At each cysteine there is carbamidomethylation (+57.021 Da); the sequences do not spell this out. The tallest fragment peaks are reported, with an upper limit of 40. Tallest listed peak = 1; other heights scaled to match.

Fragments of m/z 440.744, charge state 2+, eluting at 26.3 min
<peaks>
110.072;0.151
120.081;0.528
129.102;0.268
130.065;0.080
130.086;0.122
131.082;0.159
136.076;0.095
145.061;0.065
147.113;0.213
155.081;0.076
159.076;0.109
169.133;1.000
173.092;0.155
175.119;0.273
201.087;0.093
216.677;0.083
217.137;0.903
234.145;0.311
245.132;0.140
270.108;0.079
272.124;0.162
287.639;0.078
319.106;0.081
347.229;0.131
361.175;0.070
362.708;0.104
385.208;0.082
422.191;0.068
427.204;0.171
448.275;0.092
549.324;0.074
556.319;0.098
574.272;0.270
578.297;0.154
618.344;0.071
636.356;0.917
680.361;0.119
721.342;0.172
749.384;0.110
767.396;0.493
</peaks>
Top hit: IMSTTLSK (0.99)
Theoretical neutral mass: 879.4736 Da
Matched intensity: 46%
Bonds covered: 7 of 7
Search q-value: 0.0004
Protein match: Ribosomal protein l24 (A0A0F7SYS0)
Protein positions: 29-36
Species: Phaffia rhodozyma
Precursor neutral mass: 879.473 Da
Stretches of unproven order: none
Interpreted peaks:
<peaks>
110.072;0.151 (unassigned)
120.081;0.528 (unassigned)
129.102;0.268 (y1-18)
130.065;0.080 (unassigned)
130.086;0.122 (y1-17)
131.082;0.159 (unassigned)
136.076;0.095 (unassigned)
145.061;0.065 (unassigned)
147.113;0.213 (y1)
155.081;0.076 (unassigned)
159.076;0.109 (unassigned)
169.133;1.000 (unassigned)
173.092;0.155 (unassigned)
175.119;0.273 (unassigned)
201.087;0.093 (unassigned)
216.677;0.083 (unassigned)
217.137;0.903 (a2)
234.145;0.311 (y2)
245.132;0.140 (b2)
270.108;0.079 (unassigned)
272.124;0.162 (unassigned)
287.639;0.078 (unassigned)
319.106;0.081 (unassigned)
347.229;0.131 (y3)
361.175;0.070 (unassigned)
362.708;0.104 (unassigned)
385.208;0.082 (unassigned)
422.191;0.068 (unassigned)
427.204;0.171 (unassigned)
448.275;0.092 (y4)
549.324;0.074 (y5)
556.319;0.098 (unassigned)
574.272;0.270 (unassigned)
578.297;0.154 (unassigned)
618.344;0.071 (y6-18)
636.356;0.917 (y6)
680.361;0.119 (unassigned)
721.342;0.172 (unassigned)
749.384;0.110 (y7-18)
767.396;0.493 (y7)
</peaks>

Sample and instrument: Sample from Phaffia rhodozyma. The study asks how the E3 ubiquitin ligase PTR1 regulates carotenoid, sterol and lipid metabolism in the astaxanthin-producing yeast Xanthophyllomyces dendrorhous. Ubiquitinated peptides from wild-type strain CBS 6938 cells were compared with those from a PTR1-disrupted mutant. Experimental condition: strain: CBS 6938; material: cells; time: 12 h culture; extract: K-ε-GG ubiquitin remnant peptide enrichment. Proteins were cut into peptides with trypsin. Fragmentation was carried out by HCD, with Q Exactive HF-X as the instrument.